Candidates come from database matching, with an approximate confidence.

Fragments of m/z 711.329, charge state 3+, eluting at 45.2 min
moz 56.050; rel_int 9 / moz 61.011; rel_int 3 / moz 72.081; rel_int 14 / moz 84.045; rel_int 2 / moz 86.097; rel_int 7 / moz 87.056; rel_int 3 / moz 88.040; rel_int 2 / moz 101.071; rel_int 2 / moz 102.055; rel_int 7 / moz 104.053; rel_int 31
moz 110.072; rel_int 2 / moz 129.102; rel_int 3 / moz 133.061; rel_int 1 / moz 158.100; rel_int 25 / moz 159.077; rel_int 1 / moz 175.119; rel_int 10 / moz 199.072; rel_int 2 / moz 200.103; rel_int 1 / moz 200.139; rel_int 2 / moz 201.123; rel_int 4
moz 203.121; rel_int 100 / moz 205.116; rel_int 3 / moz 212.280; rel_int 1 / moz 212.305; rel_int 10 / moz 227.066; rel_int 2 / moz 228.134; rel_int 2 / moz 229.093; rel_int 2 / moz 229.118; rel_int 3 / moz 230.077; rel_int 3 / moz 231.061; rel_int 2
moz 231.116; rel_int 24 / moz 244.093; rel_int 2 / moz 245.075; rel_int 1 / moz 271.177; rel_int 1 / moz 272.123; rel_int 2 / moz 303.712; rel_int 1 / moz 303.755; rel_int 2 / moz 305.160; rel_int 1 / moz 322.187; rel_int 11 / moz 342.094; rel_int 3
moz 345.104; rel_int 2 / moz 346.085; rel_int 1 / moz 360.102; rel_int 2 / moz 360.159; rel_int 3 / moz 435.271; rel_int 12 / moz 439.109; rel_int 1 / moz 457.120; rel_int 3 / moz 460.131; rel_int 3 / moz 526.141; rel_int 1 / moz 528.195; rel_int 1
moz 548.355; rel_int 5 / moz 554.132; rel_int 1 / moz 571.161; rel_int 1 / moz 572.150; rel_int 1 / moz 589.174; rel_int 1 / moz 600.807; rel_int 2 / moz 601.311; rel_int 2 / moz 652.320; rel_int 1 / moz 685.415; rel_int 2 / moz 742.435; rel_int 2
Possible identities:
* MVEDDDNLGGEQSGHIIFR - almost certain
PTMs: none
Calculated mass: 2130.9640 Da
Matched intensity: 78%
Protein: Phosphoglucosamine mutase (glmM, A0A3F3H258)
Position in protein: 324-342
Precursor neutral mass: 2130.965 Da
Fragment annotation: 72.081 Imm-V | 84.045 Imm-E-H2O | 86.097 Imm-L/I | 87.056 Imm-N | 88.040 Imm-D | 101.071 Imm-Q | 102.055 Imm-E | 104.053 Imm-M | 110.072 Imm-H | 175.119 y(1) | 200.139 int(NL-CO) | 201.123 int(VE-CO) | 203.121 a(2) | 227.066 int(ED-H2O) | 228.134 int(NL) | 229.118 int(VE) | 230.077 int(DN) | 231.061 int(DD) | 231.116 b(2) | 244.093 int(GGE) | 245.075 int(ED) | 305.160 y(2)-NH3 | 322.187 y(2) | 342.094 int(EDD-H2O) | 345.104 int(DDN) | 346.085 int(DDD) | 360.102 int(EDD) | 360.159 b(3) | 435.271 y(3) | 460.131 int(DDDN) | 548.355 y(4) | 600.807 y(11)^2 | 601.311 y(11)^2+i | 685.415 y(5) | 742.435 y(6)

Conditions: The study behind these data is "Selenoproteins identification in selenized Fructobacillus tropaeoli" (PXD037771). The sample derives from Fructobacillus tropaeoli. Sample conditions: strain: CRL 2034; material: cell-free extract; medium: MRSf; time: 24 h growth; extract: size-exclusion chromatography selenium peak fraction, trypsin digest. Proteins were subjected to digestion with trypsin. Fragmentation by HCD; spectra measured on Q Exactive HF.